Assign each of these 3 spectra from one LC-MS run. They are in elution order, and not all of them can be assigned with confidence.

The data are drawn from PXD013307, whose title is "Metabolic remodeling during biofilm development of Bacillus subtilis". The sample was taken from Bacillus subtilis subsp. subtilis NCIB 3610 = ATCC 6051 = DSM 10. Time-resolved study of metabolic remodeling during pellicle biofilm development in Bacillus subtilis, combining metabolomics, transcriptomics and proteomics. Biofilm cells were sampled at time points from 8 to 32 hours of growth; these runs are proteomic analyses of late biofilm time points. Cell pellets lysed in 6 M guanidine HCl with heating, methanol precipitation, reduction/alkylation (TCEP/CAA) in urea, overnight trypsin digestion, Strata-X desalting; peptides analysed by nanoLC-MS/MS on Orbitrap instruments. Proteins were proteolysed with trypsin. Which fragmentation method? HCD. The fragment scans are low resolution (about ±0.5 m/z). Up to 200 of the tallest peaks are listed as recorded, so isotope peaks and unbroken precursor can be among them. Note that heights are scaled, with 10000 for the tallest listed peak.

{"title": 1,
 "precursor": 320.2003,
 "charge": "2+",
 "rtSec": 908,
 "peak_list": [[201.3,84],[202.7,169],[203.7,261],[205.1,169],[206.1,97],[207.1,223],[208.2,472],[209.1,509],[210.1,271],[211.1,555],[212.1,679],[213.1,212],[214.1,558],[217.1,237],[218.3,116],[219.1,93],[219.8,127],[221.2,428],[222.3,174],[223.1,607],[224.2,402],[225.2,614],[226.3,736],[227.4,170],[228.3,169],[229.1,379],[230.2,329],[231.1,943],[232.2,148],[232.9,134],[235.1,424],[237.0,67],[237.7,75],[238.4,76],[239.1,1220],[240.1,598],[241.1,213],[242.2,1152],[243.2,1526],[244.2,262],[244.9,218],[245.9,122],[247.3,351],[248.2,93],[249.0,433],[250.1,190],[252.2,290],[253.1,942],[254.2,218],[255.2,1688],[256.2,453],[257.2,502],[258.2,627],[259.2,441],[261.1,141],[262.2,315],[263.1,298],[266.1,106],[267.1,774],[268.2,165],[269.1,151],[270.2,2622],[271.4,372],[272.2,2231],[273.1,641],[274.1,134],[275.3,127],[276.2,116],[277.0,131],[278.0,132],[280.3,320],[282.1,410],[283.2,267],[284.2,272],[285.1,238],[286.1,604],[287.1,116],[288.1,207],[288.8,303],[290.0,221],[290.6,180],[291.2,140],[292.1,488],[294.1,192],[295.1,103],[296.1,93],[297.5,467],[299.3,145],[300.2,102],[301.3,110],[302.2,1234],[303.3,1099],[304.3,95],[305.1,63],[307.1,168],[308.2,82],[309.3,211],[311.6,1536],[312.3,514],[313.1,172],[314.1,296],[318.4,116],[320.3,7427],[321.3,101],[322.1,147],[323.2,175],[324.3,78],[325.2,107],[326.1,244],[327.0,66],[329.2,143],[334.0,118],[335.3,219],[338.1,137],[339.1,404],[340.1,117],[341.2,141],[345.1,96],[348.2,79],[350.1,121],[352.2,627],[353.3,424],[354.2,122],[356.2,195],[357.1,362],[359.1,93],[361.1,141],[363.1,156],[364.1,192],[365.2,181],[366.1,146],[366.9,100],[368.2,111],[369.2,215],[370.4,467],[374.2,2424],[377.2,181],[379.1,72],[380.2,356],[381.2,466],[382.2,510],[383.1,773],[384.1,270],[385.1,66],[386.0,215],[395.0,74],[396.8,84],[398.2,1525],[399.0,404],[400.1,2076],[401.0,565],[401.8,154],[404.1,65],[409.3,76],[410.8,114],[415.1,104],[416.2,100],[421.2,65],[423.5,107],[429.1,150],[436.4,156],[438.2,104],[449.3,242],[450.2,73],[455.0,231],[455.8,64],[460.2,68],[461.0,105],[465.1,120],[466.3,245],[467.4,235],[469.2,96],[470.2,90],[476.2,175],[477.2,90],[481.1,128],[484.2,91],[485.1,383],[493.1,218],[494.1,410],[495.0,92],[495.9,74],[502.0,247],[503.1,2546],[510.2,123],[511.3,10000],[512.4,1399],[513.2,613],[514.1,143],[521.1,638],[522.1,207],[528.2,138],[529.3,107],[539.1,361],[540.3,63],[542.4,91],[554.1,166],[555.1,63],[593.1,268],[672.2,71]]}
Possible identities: unidentified

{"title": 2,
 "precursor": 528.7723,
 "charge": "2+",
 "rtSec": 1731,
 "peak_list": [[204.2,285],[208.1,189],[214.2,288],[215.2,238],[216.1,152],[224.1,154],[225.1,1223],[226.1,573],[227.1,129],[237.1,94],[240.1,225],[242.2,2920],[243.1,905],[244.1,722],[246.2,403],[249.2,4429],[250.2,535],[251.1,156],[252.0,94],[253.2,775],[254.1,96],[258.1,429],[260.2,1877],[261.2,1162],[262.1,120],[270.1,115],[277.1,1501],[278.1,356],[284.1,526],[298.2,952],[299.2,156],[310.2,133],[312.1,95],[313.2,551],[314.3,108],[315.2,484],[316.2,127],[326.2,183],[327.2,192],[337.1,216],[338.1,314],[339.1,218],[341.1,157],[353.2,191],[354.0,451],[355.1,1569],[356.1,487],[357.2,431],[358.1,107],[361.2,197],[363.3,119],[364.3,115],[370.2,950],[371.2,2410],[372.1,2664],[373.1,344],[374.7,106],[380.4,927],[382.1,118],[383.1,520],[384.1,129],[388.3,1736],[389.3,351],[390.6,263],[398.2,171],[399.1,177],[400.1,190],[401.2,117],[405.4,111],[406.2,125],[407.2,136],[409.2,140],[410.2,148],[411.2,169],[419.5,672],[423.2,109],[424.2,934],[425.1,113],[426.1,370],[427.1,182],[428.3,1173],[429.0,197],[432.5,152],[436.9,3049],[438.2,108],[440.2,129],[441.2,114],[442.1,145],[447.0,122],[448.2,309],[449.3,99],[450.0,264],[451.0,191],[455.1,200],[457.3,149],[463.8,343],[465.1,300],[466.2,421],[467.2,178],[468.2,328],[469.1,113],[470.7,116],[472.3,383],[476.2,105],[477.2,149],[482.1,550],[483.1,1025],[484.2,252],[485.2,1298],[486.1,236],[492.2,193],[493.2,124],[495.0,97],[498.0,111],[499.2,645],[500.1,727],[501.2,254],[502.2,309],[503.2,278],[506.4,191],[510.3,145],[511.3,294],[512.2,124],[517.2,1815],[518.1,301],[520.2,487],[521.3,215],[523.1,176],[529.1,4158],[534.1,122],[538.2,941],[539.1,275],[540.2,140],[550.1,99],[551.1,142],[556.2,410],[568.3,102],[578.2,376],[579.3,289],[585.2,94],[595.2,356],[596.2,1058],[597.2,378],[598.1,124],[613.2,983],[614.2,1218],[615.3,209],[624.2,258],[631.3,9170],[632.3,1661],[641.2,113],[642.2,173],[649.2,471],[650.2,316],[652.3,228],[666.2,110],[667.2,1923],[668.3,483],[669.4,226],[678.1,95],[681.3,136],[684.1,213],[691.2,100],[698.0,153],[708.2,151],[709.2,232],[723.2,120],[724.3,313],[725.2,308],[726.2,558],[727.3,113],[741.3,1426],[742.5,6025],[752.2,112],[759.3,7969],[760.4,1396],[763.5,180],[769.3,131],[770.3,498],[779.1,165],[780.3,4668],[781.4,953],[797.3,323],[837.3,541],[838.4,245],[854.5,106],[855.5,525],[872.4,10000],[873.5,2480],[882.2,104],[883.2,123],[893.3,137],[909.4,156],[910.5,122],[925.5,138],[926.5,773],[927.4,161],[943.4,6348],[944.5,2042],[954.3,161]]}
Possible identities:
- LYIENYGGK (confidence 95%)
Formula: C49H73N11O15
Intensity explained: 20%
Source protein: Putative aspartate aminotransferase YhdR (yhdR, O07587)
Residues the ladder does not order: Y6-G7, G8-K9
Matched peaks: 204.2 (y2); 424.2 (y4); 538.2 (y5); 667.2 (y6); 780.3 (y7); 943.4 (y8); 277.1 (b2); 372.1 (b3-H2O); 249.2 (a2); 373.1 (b3-H2O 13C); 425.1 (y4 13C); 539.1 (y5 13C); 668.3 (y6 13C); 781.4 (y7 13C); 944.5 (y8 13C)

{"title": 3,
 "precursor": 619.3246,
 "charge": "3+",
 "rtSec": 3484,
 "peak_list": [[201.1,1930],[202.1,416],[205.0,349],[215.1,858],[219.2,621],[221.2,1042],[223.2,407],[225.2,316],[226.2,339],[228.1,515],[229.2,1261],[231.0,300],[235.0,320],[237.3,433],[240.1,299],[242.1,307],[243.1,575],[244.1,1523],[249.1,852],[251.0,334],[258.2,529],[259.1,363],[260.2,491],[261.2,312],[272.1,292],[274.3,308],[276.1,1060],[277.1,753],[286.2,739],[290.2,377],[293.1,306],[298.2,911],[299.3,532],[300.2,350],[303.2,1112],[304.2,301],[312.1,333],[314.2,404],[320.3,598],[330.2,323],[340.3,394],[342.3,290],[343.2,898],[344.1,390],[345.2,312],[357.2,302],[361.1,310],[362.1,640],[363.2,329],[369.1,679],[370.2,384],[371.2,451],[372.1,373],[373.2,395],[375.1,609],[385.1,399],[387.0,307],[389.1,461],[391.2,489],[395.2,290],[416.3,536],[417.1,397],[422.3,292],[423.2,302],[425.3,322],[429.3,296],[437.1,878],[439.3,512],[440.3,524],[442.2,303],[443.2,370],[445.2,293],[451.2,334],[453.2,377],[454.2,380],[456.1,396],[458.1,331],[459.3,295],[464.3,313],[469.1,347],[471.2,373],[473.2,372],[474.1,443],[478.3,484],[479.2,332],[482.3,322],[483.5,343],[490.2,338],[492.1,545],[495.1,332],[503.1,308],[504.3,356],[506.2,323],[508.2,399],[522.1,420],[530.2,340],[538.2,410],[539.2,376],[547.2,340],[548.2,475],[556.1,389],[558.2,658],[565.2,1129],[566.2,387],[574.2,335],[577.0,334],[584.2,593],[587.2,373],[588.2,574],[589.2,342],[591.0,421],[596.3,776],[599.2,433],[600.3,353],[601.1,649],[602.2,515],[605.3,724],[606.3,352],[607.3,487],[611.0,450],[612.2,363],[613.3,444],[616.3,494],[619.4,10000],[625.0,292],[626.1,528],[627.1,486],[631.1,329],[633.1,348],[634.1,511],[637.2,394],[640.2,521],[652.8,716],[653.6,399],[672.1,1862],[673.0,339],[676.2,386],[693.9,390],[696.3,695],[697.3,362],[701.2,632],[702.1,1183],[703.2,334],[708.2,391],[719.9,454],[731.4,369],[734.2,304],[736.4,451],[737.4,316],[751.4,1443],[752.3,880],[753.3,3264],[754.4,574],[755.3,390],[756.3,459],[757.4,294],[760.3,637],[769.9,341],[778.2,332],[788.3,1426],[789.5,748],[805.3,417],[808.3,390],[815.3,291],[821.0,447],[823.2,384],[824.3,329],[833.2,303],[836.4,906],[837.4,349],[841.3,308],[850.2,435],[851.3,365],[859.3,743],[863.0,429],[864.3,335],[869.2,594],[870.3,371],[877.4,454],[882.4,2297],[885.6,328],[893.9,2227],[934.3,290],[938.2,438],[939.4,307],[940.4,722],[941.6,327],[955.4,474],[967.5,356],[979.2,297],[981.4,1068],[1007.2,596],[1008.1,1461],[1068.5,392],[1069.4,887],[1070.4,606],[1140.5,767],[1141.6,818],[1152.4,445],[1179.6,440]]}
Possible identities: no reliable match